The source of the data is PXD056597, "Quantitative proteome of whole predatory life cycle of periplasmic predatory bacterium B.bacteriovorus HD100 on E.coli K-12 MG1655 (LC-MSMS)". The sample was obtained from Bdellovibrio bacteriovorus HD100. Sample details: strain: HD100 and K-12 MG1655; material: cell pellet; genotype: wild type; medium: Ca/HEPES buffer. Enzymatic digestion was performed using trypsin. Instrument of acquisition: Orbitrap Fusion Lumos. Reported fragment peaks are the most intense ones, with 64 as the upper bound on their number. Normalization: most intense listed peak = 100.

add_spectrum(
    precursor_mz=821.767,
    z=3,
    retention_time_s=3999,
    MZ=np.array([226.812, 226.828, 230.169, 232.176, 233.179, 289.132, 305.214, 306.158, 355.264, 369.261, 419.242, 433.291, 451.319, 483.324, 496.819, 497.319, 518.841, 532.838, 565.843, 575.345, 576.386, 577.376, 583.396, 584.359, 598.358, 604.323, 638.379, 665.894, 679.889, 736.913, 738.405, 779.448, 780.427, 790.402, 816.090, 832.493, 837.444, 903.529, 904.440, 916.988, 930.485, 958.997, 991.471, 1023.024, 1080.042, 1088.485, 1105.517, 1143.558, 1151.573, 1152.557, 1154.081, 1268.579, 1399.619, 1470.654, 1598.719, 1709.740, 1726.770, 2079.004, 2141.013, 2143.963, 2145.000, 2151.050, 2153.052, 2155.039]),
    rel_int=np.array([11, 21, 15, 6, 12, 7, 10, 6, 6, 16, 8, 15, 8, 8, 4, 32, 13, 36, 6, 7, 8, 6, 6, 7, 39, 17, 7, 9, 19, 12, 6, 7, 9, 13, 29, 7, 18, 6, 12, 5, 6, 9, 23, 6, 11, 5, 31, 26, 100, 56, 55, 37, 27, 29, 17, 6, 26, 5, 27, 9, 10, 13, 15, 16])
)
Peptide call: [+304.2071]-K[+304.2071]QQAMYNSNWGQLMR, probability 0.99
Mods: a TMTpro tag on the N-terminus and a TMTpro tag on K1
Chemical formula: C95[13C]14H173N27[15N]4O29S2
Monoisotopic mass: 2462.2808 Da
Cleavages seen: 13 of 14
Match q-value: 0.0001
Protein: 5'-nucleotidase (Bd3551, Q6MHJ1)
Protein positions: 396-410
Stretches of unproven order: M14-R15
Matched peaks: 289.132 (y2-NH3), 305.214 (tag ion), 306.158 (y2), 369.261 (b1++), 419.242 (y3), 433.291 (b2++), 497.319 (b3++), 532.838 (b4++), 598.358 (b5++), 604.323 (y5), 679.889 (b6++), 736.913 (b7++), 780.427 (b8++), 790.402 (y6), 816.090 (precursor-NH3+++), 837.444 (b9++), 904.440 (y7), 930.485 (b10++), 958.997 (b11++), 991.471 (y8), 1023.024 (b12++), 1088.485 (y9-NH3), 1105.517 (y9), 1268.579 (y10), 1399.619 (y11), 1470.654 (y12), 1598.719 (y13), 1709.740 (y14-NH3), 1726.770 (y14)